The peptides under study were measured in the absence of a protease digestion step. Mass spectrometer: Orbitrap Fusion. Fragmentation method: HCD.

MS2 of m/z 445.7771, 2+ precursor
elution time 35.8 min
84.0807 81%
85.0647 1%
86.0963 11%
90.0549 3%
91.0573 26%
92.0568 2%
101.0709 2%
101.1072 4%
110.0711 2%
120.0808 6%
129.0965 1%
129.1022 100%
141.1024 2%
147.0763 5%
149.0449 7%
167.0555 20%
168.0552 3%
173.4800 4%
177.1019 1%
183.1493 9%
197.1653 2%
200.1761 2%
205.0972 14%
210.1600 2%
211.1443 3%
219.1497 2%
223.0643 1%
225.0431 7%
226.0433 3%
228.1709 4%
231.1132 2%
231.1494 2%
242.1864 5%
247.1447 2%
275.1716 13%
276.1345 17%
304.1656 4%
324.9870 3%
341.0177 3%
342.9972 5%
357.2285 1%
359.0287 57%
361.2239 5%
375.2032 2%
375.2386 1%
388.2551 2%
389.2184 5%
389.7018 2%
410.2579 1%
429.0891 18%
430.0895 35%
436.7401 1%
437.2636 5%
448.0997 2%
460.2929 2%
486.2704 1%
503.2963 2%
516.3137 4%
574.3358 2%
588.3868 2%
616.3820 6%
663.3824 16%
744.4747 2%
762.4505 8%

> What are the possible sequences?
KVFGALKGA (confidence 99%)

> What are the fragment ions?
ion	m/z
y1+	90.0549
y2+	147.0763
y3+	275.1716
y4+	388.2551
y6+	516.3137
y7+	663.3824
y8+	762.4505
b2+	228.1709
b3+	375.2386
b5+	503.2963
b6+	616.3820
b7+	744.4747
b2-H2O+	210.1600
b2-NH3+	211.1443
b3-H2O+	357.2285
b5-NH3+	486.2704
a1+	101.1072
a2+	200.1761
a6+	588.3868
parent-NH3++	437.2636
K-NH3 immonium	84.0807
L/I immonium	86.0963
F immonium	120.0808

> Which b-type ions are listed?
b2, b3, b5, b6 and b7.

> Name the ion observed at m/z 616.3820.
m/z: 616.3820 | Ion: b6+ | Description: the first 6 residues (KVFGAL), charge 1+